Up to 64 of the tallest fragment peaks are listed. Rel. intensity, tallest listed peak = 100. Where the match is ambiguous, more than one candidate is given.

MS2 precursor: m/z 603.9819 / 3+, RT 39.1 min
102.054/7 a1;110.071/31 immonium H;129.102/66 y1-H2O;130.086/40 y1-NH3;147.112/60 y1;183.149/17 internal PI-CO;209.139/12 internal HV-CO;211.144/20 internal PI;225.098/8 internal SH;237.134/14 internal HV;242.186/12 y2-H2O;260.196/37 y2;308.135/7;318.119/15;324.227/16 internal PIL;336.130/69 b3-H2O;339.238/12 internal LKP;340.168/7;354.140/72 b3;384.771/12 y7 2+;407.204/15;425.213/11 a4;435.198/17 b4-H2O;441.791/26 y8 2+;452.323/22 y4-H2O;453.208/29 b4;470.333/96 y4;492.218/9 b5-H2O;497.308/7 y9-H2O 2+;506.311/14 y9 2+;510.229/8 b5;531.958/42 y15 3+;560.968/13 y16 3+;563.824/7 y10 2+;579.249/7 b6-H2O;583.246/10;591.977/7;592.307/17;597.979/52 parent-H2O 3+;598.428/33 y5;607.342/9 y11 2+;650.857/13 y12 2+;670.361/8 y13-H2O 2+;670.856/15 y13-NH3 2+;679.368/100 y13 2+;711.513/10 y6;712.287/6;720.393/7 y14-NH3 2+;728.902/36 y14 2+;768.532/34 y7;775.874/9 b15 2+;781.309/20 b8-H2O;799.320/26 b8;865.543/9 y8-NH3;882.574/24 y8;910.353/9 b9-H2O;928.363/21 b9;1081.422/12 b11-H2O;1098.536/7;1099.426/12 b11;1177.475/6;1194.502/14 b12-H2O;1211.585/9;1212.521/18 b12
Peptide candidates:
* ESHVGSSDENGLKPILK: confident, 99%
Mods: none
Molecular formula: C77H128N22O28
Bonds covered: 15 of 16
Neutral mass: 1808.924 Da
Residues whose order the peaks leave open: P14-I15

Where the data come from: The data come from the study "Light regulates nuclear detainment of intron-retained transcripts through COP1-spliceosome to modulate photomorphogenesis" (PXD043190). Organism(s): Arabidopsis thaliana. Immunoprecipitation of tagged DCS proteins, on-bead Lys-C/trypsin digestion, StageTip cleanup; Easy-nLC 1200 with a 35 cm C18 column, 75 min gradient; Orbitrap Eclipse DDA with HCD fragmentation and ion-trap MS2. Sample conditions: genotype: DCS3 overexpression (HA tag); treatment: immunoprecipitation bait DCS3 (HA tag). The proteins underwent trypsin digestion. Note that fragmentation was by HCD.